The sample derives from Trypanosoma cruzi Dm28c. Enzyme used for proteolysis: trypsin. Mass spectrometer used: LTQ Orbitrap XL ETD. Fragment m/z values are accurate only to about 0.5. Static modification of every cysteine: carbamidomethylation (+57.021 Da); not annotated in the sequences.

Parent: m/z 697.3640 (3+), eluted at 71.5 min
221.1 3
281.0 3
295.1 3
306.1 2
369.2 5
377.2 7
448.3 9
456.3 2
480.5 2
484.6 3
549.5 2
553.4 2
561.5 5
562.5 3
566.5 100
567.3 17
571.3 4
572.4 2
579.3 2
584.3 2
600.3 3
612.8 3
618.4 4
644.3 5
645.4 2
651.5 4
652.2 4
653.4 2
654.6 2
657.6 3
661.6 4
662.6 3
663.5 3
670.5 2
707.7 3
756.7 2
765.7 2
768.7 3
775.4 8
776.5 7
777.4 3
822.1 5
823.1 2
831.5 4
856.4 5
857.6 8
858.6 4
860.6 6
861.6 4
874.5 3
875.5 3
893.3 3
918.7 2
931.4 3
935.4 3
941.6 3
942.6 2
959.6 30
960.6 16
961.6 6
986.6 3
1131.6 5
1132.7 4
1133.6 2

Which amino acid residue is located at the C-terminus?
R = arginine.

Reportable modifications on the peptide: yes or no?
No, none.

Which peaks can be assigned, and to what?
y2 306.1 | y3 377.2 | y4 448.3 | y10(2+) 566.5 | y7 775.4 | b8 860.6 | b8+i 861.6 | y8 874.5 | b9-18 941.6 | b9-18+i 942.6 | b9 959.6 | b9+i 960.6 | y10 1131.6 | y10+i 1132.7

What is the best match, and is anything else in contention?
VVLQDFTGVPCVVDLAAMR
ID confidence: 99%

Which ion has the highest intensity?
For m/z 566.5, the assignment is y10(2+): the last 10 residues (PCVVDLAAMR), charge 2+.